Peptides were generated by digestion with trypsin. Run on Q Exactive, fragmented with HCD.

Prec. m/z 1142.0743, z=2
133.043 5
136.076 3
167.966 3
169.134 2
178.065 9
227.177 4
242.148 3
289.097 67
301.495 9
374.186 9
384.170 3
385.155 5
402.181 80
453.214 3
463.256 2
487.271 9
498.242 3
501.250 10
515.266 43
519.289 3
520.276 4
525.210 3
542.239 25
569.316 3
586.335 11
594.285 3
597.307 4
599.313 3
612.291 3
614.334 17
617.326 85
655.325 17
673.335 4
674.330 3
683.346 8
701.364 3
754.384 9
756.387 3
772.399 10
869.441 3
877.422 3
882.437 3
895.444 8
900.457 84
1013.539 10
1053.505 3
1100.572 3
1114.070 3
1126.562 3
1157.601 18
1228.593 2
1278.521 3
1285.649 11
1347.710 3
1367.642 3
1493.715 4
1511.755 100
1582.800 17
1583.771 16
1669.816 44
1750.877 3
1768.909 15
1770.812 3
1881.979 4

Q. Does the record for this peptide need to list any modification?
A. Yes. The peptide carries the following: carbamidomethylation on C1.

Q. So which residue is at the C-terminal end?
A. Lysine [K].

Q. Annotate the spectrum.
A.
463.256  y5
520.276  y6 +G
617.326  y7 +P
900.457  y9 +PW
1013.539  y10 +L
1100.572  y11 +S
1157.601  y12 +G
1285.649  y14 +GA
1511.755  y16 +PE
756.387  y16(2+)
1582.800  y17 +A
1669.816  y18 +S
1768.909  y19 +V
1881.979  y20 +L
289.097  b2 +C[+57.0215]Q
402.181  b3 +I
515.266  b4 +L
614.334  b5 +V
701.364  b6 +S
772.399  b7 +A
869.441  b8 +P
1126.562  b11 +EGA
599.313  y7-18
882.437  y9-18
1493.715  y16-18
1750.877  y19-18
384.170  b3-18
385.155  b3-17
498.242  b4-17
597.307  b5-17
683.346  b6-18
754.384  b7-18
133.043  a1
374.186  a3
487.271  a4
586.335  a5
227.177  internal IL
242.148  internal QI

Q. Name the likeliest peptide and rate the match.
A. C[+57.0215]QILVSAPEGAGSLPWPGGSATK
Probability correct: 0.99

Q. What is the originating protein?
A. Transcriptional adapter 1 (TADA1, A0A8V0YER6, Gallus gallus), residues 70 to 92.

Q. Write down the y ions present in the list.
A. y5, y6, y7, y9, y10, y11, y12, y14, y16, y17, y18, y19 and y20.

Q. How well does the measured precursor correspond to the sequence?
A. Referenced to the computed m/z of 1142.0755, the error is -1.1 ppm.